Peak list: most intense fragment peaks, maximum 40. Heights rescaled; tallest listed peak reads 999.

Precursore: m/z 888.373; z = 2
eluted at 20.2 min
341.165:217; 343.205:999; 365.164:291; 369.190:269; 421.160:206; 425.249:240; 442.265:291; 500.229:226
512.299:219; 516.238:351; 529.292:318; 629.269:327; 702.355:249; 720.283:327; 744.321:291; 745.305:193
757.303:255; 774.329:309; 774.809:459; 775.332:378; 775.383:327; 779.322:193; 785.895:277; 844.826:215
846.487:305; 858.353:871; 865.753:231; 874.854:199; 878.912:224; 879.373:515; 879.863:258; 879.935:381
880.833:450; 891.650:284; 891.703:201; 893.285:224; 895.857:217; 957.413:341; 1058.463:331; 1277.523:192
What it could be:
1. VEWTSDTVDNEHMGR [90%]
Mods: none; Theoretical neutral mass: 1774.7581 Da; Explained intensity: 30%; Bonds covered: 7 of 14; Neutral mass: 1774.731 Da; Order not fixed by the main ion series: V1-E2, W3-T4, S5-D6, D9-N10, H12-R15
Matched peaks: 421.16 (y7-NH3 2+); 500.23 (y4); 516.24 (b4); 629.27 (y5); 774.33 (y13 2+); 858.35 (y7); 879.37 (prec-H2O 2+); 879.86 (prec-NH3 2+); 957.41 (y8); 1058.46 (y9)

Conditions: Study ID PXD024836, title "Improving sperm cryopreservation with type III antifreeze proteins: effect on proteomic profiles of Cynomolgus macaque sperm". Sample details: organism: Macaca fascicularis; material: sperm. The peptides come from proteins digested with trypsin. Measurements were performed with timsTOF Pro as the instrument.